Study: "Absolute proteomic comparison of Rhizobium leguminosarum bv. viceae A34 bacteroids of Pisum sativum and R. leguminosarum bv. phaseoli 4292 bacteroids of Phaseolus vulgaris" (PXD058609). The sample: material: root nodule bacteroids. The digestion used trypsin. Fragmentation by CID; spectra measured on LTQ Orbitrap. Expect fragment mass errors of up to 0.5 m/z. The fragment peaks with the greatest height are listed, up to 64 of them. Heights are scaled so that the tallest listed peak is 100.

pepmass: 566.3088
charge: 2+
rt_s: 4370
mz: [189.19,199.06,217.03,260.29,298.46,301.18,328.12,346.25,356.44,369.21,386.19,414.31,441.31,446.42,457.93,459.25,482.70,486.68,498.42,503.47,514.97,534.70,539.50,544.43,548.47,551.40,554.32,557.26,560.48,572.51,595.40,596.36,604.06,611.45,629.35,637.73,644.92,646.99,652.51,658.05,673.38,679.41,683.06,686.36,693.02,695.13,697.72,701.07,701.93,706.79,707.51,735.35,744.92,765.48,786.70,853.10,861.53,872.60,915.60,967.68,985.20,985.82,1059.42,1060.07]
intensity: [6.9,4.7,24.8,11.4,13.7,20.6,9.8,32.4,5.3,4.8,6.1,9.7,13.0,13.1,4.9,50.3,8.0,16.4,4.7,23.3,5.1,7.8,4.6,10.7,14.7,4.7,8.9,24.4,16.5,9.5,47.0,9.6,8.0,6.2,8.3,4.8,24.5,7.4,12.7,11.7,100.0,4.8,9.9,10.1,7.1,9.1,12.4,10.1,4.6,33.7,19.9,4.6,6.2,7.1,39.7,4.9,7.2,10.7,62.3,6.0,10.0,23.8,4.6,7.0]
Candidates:
- SEEIIGGWLK (secure)
Mods: none
Chemical formula: C52H82N12O16
Calculated mass: 1130.5972 Da
Error: +5.2 ppm
Bonds covered: 8 of 9
Source protein: Aldo/keto reductase (GUK36_20065, A0A444IFE7)
Protein positions: 58-67
Residues the ladder does not order: S1-E2
Labelled peaks: 260.29: y2 | 446.42: y3 | 503.47: y4 | 560.48: y5 | 673.38: y6 | 786.70: y7 | 915.60: y8 | 217.03: b2 | 346.25: b3 | 459.25: b4 | 572.51: b5 | 629.35: b6 | 686.36: b7 | 872.60: b8 | 985.82: b9 | 199.06: b2-H2O | 328.12: b3-H2O | 441.31: b4-H2O | 554.32: b5-H2O | 611.45: b6-H2O | 967.68: b9-H2O | 189.19: a2 | 544.43: a5 | 557.26: precursor-H2O 2+